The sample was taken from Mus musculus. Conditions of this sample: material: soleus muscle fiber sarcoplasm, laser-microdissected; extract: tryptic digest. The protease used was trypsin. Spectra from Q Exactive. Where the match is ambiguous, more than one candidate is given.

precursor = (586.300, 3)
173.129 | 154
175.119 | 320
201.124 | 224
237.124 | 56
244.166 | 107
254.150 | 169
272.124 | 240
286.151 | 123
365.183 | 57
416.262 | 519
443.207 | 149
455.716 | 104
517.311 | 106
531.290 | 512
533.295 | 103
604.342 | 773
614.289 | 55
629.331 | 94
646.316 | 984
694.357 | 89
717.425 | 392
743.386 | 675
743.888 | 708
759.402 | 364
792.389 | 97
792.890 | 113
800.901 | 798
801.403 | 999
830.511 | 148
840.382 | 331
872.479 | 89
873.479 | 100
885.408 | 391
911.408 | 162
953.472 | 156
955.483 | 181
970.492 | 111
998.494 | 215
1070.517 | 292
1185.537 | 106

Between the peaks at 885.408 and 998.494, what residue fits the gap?
The gap comes to 113.086. The residue that fits is leucine or isoleucine (L/I), residue mass 113.084.

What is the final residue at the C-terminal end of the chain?
R = arginine.

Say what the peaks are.
175.119 = y1 +R; 416.262 = y3 +LQ; 531.290 = y4 +D; 646.316 = y5 +D; 759.402 = y6 +I; 872.479 = y7 +L; 629.331 = y10(2+) +RDN; 743.386 = y12(2+) +VE; 800.901 = y13(2+) +D; 272.124 = b2 +[Carbamidomethyl]-VD; 885.408 = b7; 443.207 = b7(2+); 998.494 = b8 +L; 286.151 = y2-NH3; 792.389 = y13-NH3(2+); 970.492 = a8; 743.888 = y12(2+) iso1; 792.890 = y13-NH3(2+) iso1; 801.403 = y13(2+) iso1

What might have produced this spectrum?
* [Carbamidomethyl]-VDVERDNLIDDLQR | 0.85
* anything else | 0.15

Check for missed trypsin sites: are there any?
The missed-cleavage count is 1, with no cut after R5.

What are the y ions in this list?
y1, y3, y4, y5, y6, y7, y10, y12 and y13.

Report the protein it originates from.
Desmin (Des, P31001), residues 175 to 188.

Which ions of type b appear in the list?
b2, b7 and b8.